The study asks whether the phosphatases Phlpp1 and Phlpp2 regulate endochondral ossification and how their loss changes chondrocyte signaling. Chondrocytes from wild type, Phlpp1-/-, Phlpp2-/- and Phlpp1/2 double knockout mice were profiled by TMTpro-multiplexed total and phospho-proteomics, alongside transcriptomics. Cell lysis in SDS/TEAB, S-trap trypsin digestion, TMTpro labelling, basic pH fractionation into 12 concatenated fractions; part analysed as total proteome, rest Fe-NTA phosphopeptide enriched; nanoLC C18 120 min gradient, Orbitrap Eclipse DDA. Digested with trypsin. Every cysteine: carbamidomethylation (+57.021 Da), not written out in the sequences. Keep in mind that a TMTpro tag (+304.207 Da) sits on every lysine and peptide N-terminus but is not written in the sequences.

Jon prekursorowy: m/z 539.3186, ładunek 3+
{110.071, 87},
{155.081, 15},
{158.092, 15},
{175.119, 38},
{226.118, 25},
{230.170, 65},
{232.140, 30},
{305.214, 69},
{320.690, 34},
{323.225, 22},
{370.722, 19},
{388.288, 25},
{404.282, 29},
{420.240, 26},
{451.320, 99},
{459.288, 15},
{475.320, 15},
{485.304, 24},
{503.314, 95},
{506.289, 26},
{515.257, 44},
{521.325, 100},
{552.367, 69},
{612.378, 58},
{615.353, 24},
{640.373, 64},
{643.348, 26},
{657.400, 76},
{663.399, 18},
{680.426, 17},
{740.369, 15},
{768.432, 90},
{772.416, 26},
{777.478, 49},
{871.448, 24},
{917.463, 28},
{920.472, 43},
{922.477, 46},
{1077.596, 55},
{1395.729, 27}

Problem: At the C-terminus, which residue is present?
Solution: The residue is lysine (K).

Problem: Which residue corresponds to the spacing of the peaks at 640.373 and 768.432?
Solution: The residue matching the gap of 128.059 is glutamine (Q), residue mass 128.059.

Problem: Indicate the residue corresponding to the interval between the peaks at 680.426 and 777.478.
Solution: Delta = 97.052; match: proline (P) (residue mass 97.053).

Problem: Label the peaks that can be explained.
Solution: [(451.320, "y1 +K"), (552.367, "y2 +T"), (680.426, "y3 +Q"), (777.478, "y4 +P"), (503.314, "b2 +PT"), (640.373, "b3 +H"), (320.690, "b3²⁺"), (768.432, "b4 +Q"), (420.240, "b5²⁺ +A"), (663.399, "y3-NH3"), (485.304, "b2-H2O"), (475.320, "a2"), (612.378, "a3"), (226.118, "PQ internal"), (110.071, "immonium H"), (305.214, "tag ion")]

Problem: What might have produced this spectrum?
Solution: PTHQAPQTK (99%)

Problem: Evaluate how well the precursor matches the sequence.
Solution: The error is +0.1 ppm relative to the theoretical m/z of 539.3186.

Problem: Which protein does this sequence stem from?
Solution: Anthrax toxin receptor 2 (Antxr2, Q6DFX2), residues 434 to 442.

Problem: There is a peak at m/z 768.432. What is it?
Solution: At m/z 768.432: b4, corresponding to the first 4 residues (PTHQ), charge 1+.

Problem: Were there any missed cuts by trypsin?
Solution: No.